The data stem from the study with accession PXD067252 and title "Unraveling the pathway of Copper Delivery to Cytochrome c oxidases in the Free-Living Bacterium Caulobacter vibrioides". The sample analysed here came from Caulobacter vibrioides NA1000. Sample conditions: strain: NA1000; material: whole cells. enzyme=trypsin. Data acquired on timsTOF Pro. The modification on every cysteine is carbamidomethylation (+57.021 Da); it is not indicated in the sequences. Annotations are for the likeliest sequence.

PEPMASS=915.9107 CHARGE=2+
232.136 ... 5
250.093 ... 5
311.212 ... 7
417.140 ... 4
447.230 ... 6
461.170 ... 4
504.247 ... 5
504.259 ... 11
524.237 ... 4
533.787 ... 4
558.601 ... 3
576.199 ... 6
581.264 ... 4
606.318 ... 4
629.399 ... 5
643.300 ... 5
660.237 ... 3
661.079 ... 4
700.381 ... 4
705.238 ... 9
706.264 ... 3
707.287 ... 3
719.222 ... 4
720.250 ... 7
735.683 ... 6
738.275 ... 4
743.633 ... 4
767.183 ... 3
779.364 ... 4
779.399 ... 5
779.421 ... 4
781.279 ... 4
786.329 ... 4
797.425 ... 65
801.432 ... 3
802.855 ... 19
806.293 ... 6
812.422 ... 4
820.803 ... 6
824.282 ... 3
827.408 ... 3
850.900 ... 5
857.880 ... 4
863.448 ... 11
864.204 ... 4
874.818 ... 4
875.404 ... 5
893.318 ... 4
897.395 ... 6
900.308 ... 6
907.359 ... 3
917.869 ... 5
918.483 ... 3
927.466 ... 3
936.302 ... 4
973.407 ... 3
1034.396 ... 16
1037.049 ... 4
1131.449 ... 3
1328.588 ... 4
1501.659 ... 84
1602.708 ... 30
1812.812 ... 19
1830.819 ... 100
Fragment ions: 447.230 [y4], 504.247 [y5], 797.425 [y8], 1501.659 [y14], 1602.708 [y15], 643.300 [b6], 1034.396 [b9], 1131.449 [b10], 779.421 [y8-H2O], 524.237 [b5-H2O], 1830.819 [precursor], 461.170 [PDTM(+15.99) internal], 576.199 [PDTM(+15.99)D internal], 705.238 [PDTM(+15.99)DE internal]
Sequence: VETPDTM(+15.99)DEPPVGQSGR
Estimated confidence: 90%
PTMs: oxidation on M7; Chemical formula: C74H119N21O31S; Error: -1.8 ppm; Intensity explained: 57%; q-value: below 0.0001; Organism: Caulobacter vibrioides; Order not fixed by the main ion series: V1-E2, P4-T6, M7-E9, P11-V12, Q14-R17